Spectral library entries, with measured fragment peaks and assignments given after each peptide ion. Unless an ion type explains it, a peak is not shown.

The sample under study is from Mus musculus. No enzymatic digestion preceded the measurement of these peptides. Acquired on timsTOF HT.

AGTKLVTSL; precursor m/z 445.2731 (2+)
    219.132 <240> y2
    230.149 <85> int. TK
    314.210 <111> int. LVT
    320.181 <217> y3
    327.198 <114> b7-H2O 2+
    340.197 <228> b4-H2O
    400.254 <179> int. GTKL
    442.305 <244> int. TKLV
    453.284 <682> b5-H2O
    471.292 <885> b5
    514.330 <93> y5-H2O
    542.369 <183> a6
    552.352 <420> b6-H2O
    570.364 <787> b6
    643.412 <79> y6-NH3
    653.399 <999> b7-H2O
    671.410 <884> b7
    740.430 <314> b8-H2O
    758.442 <296> b8
    761.472 <150> y7
    818.501 <97> y8
Reliability: strong, 95%

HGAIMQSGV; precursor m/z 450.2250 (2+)
    244.129 <48> y3-H2O
    248.116 <96> b3-H2O
    262.139 <110> y3
    266.123 <176> b3
    351.214 <183> a4
    354.171 <304> b7-H2O 2+
    372.190 <112> y4-H2O
    379.209 <773> b4
    482.255 <133> a5
    510.251 <999> b5
    610.315 <56> a6
    620.297 <120> b6-H2O
    638.310 <474> b6
    707.340 <76> b7-H2O
    725.339 <118> b7
    764.357 <53> b8-H2O
    765.334 <135> b8-NH3
    782.359 <211> b8
Reliability: very strong, 99%

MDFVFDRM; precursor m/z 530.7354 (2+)
    219.080 <50> a2
    247.071 <140> b2
    247.143 <26> int. FV
    289.132 <47> y2-NH3
    306.158 <42> y2
    376.131 <22> b3-H2O
    394.141 <147> b3
    419.202 <25> int. FDR
    421.185 <90> y3
    447.205 <64> b7-H2O 2+
    493.216 <31> b4
    551.229 <33> y4-NH3
    568.254 <999> y4
    667.319 <433> y5
    814.389 <551> y6
    911.416 <16> b7
    929.415 <450> y7
Reliability: very strong, 99%

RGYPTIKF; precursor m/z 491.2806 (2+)
    294.180 <223> y2
    377.195 <185> b3
    547.299 <152> a5
    557.288 <59> b5-H2O
    575.296 <665> b5
    605.368 <27> y5
    660.386 <999> a6
    671.352 <33> b6-NH3
    688.377 <955> b6
    816.476 <71> b7
Reliability: strong, 85%
Could also be: RGYPTLKF - very weak, 5%

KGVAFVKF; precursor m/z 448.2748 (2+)
    277.152 <95> y2-NH3
    285.187 <59> b3
    294.180 <396> y2
    318.181 <106> int. VAF
    328.234 <139> a4
    338.219 <46> b4-H2O
    339.201 <190> b4-NH3
    347.206 <246> y6-NH3 2+
    356.228 <117> b4
    393.250 <88> y3
    439.760 <230> precursor-NH3 2+
    475.303 <129> a5
    485.283 <64> b5-H2O
    486.270 <332> b5-NH3
    503.297 <999> b5
    540.318 <78> y4
    574.368 <255> a6
    585.342 <145> b6-NH3
    602.367 <866> b6
    611.356 <249> y5
    730.464 <66> b7
    767.448 <372> y7
Reliability: very strong, 99%

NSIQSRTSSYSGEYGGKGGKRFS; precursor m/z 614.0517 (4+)
    335.167 <98> b6-NH3 2+
    390.228 <103> y7 2+
    437.166 <126> int. YSGE
    447.252 <433> y9 2+
    528.784 <501> y10 2+
    594.337 <168> y5
    621.810 <146> y12 2+
    651.356 <443> y6
    665.336 <488> y13 2+
    670.994 <555> y19 3+
    713.679 <617> y20 3+
    714.015 <999> y20 3+ isotope
    751.375 <383> y21 3+
    751.708 <829> y21 3+ isotope
    770.381 <103> b7-NH3
    780.385 <580> y22 3+
    818.405 <167> precursor 3+
    836.476 <146> y8
    893.490 <290> y9
Reliability: very strong, 99%